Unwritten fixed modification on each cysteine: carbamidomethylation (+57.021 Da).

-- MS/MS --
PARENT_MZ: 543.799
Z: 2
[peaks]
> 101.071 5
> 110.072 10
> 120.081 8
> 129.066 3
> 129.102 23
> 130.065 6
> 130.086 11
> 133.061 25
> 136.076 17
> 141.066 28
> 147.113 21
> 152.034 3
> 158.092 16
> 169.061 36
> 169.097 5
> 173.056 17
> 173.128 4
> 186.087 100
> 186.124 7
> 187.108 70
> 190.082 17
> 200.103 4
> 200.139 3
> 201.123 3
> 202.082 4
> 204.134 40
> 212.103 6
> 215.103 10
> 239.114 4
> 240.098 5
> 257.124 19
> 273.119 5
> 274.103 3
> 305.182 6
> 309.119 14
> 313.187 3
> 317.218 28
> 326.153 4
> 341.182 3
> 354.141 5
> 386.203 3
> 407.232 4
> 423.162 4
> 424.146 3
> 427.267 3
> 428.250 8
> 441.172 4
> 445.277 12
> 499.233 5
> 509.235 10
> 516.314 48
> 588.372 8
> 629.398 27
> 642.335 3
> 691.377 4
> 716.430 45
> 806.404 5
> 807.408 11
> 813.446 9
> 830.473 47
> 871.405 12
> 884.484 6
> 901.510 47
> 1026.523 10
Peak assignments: imm Q at 101.071, y1-H2O at 129.102, y1-NH3 at 130.086, y1 at 147.113, a2 at 158.092, b2-NH3 at 169.061, internal SL-CO at 173.128, b2 at 186.087, y2-H2O at 186.124, y2-NH3 at 187.108, internal AQ at 200.103, internal SL at 201.123, internal NS at 202.082, y2 at 204.134, b3-H2O at 239.114, b3-NH3 at 240.098, b3 at 257.124, internal ANS at 273.119, internal LAQ at 313.187, y3 at 317.218, b4-NH3 at 354.141, internal ANSL at 386.203, y4-H2O at 427.267, y4-NH3 at 428.250, b5-NH3 at 441.172, y4 at 445.277, y5 at 516.314, y6 at 629.398, y7 at 716.430, y8-NH3 at 813.446, y8 at 830.473, y9-NH3 at 884.484, y9 at 901.510
ID: ANANSLAQLGK (confidence 0.99)
Theoretical neutral mass: 1085.5829 Da
Matched intensity: 72%
Backbone bonds with an ion: 9 of 10

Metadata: This one is from Nicotiana benthamiana. Sample details: material: leaf; extract: streptavidin-enriched biotinylated proteins; treatment: biotin labelling; method: Q Exactive HF, top7; pooled peak list. Proteolytic enzyme: trypsin. Where isotope peaks gave a fragment's charge, it was converted to its singly charged m/z.